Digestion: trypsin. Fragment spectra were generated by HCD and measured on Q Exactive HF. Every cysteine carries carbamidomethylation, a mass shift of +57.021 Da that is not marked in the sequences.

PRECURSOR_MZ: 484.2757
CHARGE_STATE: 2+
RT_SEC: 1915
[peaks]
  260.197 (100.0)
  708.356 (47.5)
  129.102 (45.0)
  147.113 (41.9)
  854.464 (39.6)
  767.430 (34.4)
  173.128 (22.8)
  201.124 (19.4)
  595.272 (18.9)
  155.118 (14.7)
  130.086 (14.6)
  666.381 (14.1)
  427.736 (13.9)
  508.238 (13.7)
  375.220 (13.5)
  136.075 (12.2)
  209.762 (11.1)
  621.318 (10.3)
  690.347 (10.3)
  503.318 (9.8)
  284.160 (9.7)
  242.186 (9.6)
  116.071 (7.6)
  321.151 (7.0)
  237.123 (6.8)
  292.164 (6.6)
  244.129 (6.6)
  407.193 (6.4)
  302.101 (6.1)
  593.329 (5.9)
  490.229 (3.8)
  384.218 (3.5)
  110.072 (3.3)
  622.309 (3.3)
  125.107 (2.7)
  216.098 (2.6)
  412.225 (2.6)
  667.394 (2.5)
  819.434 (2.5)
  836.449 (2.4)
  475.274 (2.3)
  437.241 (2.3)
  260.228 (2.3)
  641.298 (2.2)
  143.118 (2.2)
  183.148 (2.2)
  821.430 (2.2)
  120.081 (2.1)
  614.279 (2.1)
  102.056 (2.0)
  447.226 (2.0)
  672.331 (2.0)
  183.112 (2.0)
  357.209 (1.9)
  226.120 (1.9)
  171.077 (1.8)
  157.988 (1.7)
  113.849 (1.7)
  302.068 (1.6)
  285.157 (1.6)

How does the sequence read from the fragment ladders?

Precursor: m/z 484.2757; charge: 2+; neutral mass: 966.537 Da.

y-ion series, C-terminus onward, starting at 19.018 (water plus a proton):
y1 147.113: +128.095 = K
y2 260.197: +113.084 = L/I
y3 375.220: +115.023 = D
y4 503.318: +128.098 = K
y5 666.381: +163.063 = Y
y6 767.430: +101.049 = T
y7 854.464: +87.034 = S
From the final y ion to the whole peptide (MH+): 113.08 = L/I

b series, read from the N-terminus, beginning at a proton (1.007):
b2 201.124: +200.117 = a gap consistent with L/I + S, or T + V
b 593.329: +392.205 = residues not identified by this step
b 708.356: +115.027 = D
Difference between MH+ less water and the last b ion: 241.18 = a gap consistent with K + L/I

The matched sequence, LSTYKDIK, has a theoretical mass of 966.539 Da. Note that the steps do not separate L from I.

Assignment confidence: very high, 99%
Fragment assignments:
- 129.10: y1-H2O
- 130.09: y1-NH3
- 136.08: Y immonium
- 147.11: y1
- 173.13: a2
- 183.11: b2-H2O
- 201.12: b2
- 242.19: y2-H2O
- 244.13: KD internal
- 260.20: y2
- 284.16: b3-H2O
- 292.16: YK internal
- 357.21: y3-H2O
- 375.22: y3
- 384.22: y6++
- 407.19: YKD internal
- 427.74: y7++
- 447.23: b4-H2O
- 475.27: precursor-H2O++
- 503.32: y4
- 508.24: TYKD internal
- 593.33: b5
- 666.38: y5
- 690.35: b6-H2O
- 708.36: b6
- 767.43: y6
- 836.45: y7-H2O
- 854.46: y7